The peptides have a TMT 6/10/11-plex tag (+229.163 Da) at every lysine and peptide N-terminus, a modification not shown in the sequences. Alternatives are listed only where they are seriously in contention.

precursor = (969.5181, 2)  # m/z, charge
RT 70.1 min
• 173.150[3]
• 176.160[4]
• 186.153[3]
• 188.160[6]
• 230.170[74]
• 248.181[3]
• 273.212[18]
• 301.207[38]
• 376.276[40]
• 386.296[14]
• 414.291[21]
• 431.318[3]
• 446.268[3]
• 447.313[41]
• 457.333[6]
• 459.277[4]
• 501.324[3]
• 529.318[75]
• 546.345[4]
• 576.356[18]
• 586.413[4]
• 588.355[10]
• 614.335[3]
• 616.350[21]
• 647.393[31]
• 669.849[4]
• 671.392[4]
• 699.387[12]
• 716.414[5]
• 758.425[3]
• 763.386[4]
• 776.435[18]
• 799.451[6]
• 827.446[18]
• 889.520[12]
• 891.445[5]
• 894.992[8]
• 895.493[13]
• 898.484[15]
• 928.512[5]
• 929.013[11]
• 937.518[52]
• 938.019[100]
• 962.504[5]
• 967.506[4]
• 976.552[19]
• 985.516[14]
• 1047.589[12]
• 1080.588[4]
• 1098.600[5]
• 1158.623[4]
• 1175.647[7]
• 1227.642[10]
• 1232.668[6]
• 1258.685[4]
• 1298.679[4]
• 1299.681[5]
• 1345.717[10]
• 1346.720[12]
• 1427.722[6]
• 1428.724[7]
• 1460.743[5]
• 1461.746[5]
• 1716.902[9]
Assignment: ALDSM[Oxidation]QASLEAEAK, 99%
Chemical formula: C76[13C]8H142N18[15N]2O29S
Precursor error: +1.8 ppm
Intensity explained: 86%
Fragment matches: whole tag (230.17) | a1 (273.21) | b1 (301.21) | y1 (376.28) | a2 (386.30) | b2 (414.29) | y2 (447.31) | a3 (501.32) | b3 (529.32) | y3 (576.36) | a4 (588.36) | b4 (616.35) | y4 (647.39) | b5-CH4SO (699.39) | y5-H2O (758.43) | b5 (763.39) | y5 (776.44) | b6-CH4SO (827.45) | y6 (889.52) | b6 (891.45) | b7-CH4SO (898.48) | precursor-CH4SO++ (937.52) | precursor-CH4SO++ isotope (938.02) | y7 (976.55) | b8-CH4SO (985.52) | y8 (1047.59) | b9-CH4SO (1098.60) | y9-NH3 (1158.62) | y9 (1175.65) | b10-CH4SO (1227.64) | y10-CH4SO (1258.69) | b11-CH4SO (1298.68) | b11-CH4SO isotope (1299.68) | y11-CH4SO (1345.72) | y11-CH4SO isotope (1346.72) | b12-CH4SO (1427.72) | b12-CH4SO isotope (1428.72) | y12-CH4SO (1460.74) | y12-CH4SO isotope (1461.75)

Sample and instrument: Species: Drosophila melanogaster. The sample: run type: fraction series; strain: w1118; material: thorax (skeletal muscle), male; mixed conditions: age 1 week and 8 weeks; fraction: 13. Protein digestion was performed with trypsin. MS/MS on Orbitrap Fusion, fragmentation by HCD.